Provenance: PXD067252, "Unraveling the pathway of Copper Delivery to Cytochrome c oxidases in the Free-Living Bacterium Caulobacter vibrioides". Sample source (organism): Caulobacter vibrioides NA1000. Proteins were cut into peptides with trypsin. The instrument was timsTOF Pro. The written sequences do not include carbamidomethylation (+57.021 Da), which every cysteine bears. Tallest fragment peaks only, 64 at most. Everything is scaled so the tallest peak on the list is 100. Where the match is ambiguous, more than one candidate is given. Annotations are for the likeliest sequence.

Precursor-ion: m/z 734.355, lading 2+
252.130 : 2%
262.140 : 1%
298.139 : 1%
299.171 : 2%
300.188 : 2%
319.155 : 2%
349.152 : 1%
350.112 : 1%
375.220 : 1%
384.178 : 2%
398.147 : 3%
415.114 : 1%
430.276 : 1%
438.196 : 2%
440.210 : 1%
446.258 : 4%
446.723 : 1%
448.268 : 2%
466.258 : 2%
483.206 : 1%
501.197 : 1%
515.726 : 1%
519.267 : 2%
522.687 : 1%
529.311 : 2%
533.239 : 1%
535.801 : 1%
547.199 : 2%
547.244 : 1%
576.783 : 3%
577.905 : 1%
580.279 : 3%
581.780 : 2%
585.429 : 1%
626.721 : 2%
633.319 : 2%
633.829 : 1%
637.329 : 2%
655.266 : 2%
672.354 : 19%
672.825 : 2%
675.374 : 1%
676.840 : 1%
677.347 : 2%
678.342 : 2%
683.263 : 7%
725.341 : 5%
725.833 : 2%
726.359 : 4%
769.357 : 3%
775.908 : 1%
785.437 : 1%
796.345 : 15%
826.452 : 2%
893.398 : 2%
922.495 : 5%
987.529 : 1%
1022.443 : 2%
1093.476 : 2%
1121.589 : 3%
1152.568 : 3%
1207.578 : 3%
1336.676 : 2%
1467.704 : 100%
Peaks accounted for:
- 262.140: y2
- 298.139: b3-H2O
- 375.220: y3
- 438.196: b8-H2O^2
- 446.258: y4
- 519.267: y9^2
- 547.244: b10^2
- 576.783: y10^2
- 633.319: y11^2
- 655.266: a6
- 672.354: y6
- 676.840: y12^2
- 677.347: y12^2 iso1
- 683.263: b6
- 725.341: p-H2O^2
- 725.833: p-NH3^2
- 785.437: y7
- 796.345: b7
- 893.398: b8
- 922.495: y8
- 1022.443: b9
- 1093.476: b10
- 1152.568: y10
Suggested sequence: DSIDDHLPEAIDK, very strong
PTMs: none
Molecular formula: C62H98N16O25
Theoretical neutral mass: 1466.6889 Da
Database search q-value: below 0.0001
Taxon: Caulobacter vibrioides
Stretches of unproven order: D12-K13